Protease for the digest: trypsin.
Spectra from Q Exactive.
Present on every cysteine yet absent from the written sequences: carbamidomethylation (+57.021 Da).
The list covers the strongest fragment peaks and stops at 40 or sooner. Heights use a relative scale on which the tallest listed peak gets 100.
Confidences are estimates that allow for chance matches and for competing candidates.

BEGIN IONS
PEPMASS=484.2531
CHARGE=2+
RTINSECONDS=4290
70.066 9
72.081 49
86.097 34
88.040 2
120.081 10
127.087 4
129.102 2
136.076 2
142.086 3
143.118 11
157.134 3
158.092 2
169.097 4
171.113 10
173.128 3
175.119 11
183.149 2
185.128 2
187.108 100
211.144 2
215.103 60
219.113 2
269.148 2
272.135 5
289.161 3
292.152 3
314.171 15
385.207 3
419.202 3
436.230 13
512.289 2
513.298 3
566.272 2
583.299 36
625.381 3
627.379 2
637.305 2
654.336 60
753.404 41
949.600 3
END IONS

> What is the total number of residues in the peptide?
Residue count: 8.

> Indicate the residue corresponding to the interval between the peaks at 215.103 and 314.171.
Spacing 99.068 -> valine (V), residue mass 99.068.

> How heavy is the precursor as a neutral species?
The neutral mass is 966.492 Da, from (m/z − 1.00728) × 2.

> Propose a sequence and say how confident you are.
DVVAFFNR
Confidence in the match: firm, 99%

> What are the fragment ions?
m/z 175.119: y1
m/z 289.161: y2
m/z 436.230: y3
m/z 583.299: y4
m/z 292.152: y4++
m/z 654.336: y5
m/z 753.404: y6
m/z 215.103: b2
m/z 314.171: b3
m/z 385.207: b4
m/z 158.092: y1-NH3
m/z 272.135: y2-NH3
m/z 419.202: y3-NH3
m/z 566.272: y4-NH3
m/z 637.305: y5-NH3
m/z 88.040: a1
m/z 187.108: a2
m/z 143.118: VA-CO internal
m/z 171.113: VA internal
m/z 219.113: AF internal
m/z 72.081: Imm-V
m/z 120.081: Imm-F

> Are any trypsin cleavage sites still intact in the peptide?
Missed cleavages: none.

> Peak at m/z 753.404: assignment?
What appears at m/z 753.404 is y6, namely the last 6 residues (VAFFNR), charge 1+.

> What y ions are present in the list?
y1, y2, y3, y4, y5 and y6.

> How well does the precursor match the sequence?
Expected m/z 484.2534; deviation -0.7 ppm.